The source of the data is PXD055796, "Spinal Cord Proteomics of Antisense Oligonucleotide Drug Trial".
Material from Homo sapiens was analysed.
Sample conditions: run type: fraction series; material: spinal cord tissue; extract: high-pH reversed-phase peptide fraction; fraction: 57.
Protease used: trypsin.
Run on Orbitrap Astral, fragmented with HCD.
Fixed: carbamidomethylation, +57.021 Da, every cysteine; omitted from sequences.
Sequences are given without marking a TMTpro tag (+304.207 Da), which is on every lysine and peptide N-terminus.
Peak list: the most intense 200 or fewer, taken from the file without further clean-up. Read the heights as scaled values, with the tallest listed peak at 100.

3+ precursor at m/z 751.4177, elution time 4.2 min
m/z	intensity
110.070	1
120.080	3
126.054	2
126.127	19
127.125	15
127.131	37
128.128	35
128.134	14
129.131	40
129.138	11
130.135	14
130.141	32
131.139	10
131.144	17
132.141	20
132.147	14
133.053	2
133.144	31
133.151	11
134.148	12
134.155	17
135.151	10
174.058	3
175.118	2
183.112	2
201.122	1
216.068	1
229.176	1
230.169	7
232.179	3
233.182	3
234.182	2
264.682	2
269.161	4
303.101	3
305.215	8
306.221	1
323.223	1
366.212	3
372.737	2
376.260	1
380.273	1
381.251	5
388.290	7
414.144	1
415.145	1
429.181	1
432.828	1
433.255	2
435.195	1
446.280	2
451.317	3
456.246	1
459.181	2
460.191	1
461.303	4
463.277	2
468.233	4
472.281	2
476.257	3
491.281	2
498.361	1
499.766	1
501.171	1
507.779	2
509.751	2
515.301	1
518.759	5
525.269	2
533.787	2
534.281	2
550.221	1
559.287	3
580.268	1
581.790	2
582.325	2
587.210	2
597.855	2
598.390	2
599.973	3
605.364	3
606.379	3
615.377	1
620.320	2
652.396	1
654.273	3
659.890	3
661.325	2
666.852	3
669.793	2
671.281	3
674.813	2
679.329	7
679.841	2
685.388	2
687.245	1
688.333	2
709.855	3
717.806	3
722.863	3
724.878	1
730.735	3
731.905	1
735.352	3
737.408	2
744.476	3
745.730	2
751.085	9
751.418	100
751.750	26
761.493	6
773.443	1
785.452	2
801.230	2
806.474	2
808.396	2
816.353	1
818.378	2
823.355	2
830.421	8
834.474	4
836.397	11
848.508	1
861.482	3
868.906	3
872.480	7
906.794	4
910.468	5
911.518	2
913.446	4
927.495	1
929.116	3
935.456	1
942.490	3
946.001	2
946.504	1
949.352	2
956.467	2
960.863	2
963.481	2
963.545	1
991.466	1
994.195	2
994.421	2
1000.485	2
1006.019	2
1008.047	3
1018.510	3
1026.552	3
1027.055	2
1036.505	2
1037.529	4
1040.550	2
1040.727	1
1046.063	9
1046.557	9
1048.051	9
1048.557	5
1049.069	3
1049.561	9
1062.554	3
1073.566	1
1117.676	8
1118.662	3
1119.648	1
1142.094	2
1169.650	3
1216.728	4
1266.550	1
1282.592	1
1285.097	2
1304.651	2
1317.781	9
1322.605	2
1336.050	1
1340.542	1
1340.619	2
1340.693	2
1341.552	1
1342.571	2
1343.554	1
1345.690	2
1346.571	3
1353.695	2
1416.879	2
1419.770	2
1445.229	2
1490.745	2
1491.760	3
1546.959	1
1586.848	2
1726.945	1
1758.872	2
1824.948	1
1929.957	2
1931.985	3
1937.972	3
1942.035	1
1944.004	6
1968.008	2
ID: GEESEVTVGGLEPGRK (99%)
Modifications: only the fixed ones
Elemental formula: C84[13C]14H164N22[15N]4O33
Calculated mass: 2251.2305 Da
Mass error: +0.3 ppm
Explained intensity: 60%
Backbone bonds with an ion: 10 of 15
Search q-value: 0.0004
Source protein: Tenascin-X (TNXB, P22105)
Taxon: Homo sapiens
Peak annotations: reporter ion = 126.127 | reporter ion = 127.125 | reporter ion = 127.131 | reporter ion = 128.128 | reporter ion = 128.134 | reporter ion = 129.131 | reporter ion = 129.138 | reporter ion = 130.135 | reporter ion = 130.141 | reporter ion = 131.139 | reporter ion = 131.144 | reporter ion = 132.141 | reporter ion = 132.147 | reporter ion = 133.144 | reporter ion = 133.151 | reporter ion = 134.148 | reporter ion = 134.155 | reporter ion = 135.151 | whole tag = 305.215 | whole tag isotope = 306.221 | y4-NH3^2 = 372.737 | y4^2 = 381.251 | y1 = 451.317 | a2 = 463.277 | b2 = 491.281 | b3 = 620.320 | y4-NH3 = 744.476 | parent-NH3^3 = 745.730 | parent^3 = 751.418 | parent^3 isotope = 751.750 | y4 = 761.493 | y12^2 = 773.443 | a5 = 808.396 | b5-H2O = 818.378 | b5 = 836.397 | y14-H2O^2 = 872.480 | b6 = 935.456 | y15^2 = 946.001 | y15^2 isotope = 946.504 | b7-H2O = 1018.510 | b7 = 1036.505 | y8 = 1117.676 | y9 = 1216.728 | y10 = 1317.781 | b12 = 1491.760